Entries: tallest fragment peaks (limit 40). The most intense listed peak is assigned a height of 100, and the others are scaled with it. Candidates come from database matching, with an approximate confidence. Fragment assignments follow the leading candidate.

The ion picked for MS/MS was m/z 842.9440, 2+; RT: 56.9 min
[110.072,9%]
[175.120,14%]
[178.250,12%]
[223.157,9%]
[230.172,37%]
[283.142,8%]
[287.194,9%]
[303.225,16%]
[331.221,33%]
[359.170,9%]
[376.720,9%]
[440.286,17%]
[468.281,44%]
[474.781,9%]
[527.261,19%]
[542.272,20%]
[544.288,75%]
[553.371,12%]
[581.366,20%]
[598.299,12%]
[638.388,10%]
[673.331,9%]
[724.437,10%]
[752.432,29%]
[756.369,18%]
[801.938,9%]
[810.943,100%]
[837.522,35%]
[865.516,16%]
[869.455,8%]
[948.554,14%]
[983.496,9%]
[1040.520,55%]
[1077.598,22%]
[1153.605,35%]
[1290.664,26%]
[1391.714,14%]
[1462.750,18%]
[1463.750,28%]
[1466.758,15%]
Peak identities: {"110.07": "immonium H", "175.12": "y1", "230.17": "tag ion", "283.14": "internal PAN", "303.23": "a1", "331.22": "b1", "359.17": "y3-NH3", "440.29": "a2", "468.28": "b2", "527.26": "y5-NH3", "544.29": "y5", "553.37": "a3", "581.37": "b3", "638.39": "b4", "673.33": "y6", "724.44": "a5", "752.43": "b5", "756.37": "y7-CH4SO", "810.94": "precursor-CH4SO++", "837.52": "a6", "865.52": "b6", "869.46": "y8-CH4SO", "948.55": "b7-CH4SO", "983.50": "y9-CH4SO", "1040.52": "y10-CH4SO", "1077.60": "b8-CH4SO", "1153.61": "y11-CH4SO", "1290.66": "y12-CH4SO"}
Likeliest peptide: (tmt)-THLGNIM(ox)EPANSR
Assignment confidence: 0.99
Mods: a TMT 6/10/11-plex tag on the N-terminus and oxidation on M7
Chemical formula: C67[13C]4H118N21[15N]O23S
Theoretical neutral mass: 1683.8565 Da
Precursor error: +10.0 ppm
Bond coverage: 9 of 12
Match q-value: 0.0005
From protein: MotA/TolQ/ExbB proton channel (Dhaf_4199, B8FTW4)
Location: 243-255
Species: Desulfitobacterium hafniense
Order not fixed by the main ion series: P9-S12

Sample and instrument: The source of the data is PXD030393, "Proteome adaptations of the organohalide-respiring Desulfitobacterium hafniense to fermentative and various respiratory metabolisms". Biological source: Desulfitobacterium hafniense DCB-2. The sample: strain: DCB-2; material: cells; extract: OFF-Gel peptide fraction; fraction: 09. Enzymatic digestion was performed using trypsin. Precursors were fragmented using HCD; instrument: Orbitrap Fusion Lumos.